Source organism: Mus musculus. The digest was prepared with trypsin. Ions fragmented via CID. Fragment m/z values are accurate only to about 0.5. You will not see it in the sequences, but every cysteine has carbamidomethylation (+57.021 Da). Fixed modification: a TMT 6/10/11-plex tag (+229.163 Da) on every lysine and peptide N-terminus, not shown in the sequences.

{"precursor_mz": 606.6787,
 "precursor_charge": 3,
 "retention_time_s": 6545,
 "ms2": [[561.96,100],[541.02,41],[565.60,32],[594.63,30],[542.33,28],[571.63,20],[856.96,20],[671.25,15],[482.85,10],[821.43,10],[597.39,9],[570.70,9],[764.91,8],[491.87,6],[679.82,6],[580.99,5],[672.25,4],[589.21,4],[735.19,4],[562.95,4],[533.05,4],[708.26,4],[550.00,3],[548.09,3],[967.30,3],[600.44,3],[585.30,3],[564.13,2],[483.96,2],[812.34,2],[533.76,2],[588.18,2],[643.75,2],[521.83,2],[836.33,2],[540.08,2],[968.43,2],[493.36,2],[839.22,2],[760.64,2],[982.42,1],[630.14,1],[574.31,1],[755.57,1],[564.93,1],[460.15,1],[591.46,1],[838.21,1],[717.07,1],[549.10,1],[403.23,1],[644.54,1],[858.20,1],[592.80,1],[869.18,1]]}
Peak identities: 671.25 -> b4+; 542.33 -> b8++; 570.70 -> b9++; 679.82 -> b11++; 764.91 -> b13++; 821.43 -> b14++; 856.96 -> b15++; 561.96 -> b9-H2O++; 597.39 -> b10-H2O++; 672.25 -> b4+ M+1
Best hit: QVDVPTLTGAFGILAS (probable)
Mods: only the fixed ones
Chemical formula: C80[13C]4H137N18[15N]O25
Precursor mass error: +0.3 ppm
Backbone bonds with an ion: 7 of 15
Measured neutral mass: 1817.014 Da
Peptide ends: one end was not made by the enzyme
Residues whose order the peaks leave open: Q1-V4, P5-T8, A10-F11, G12-I13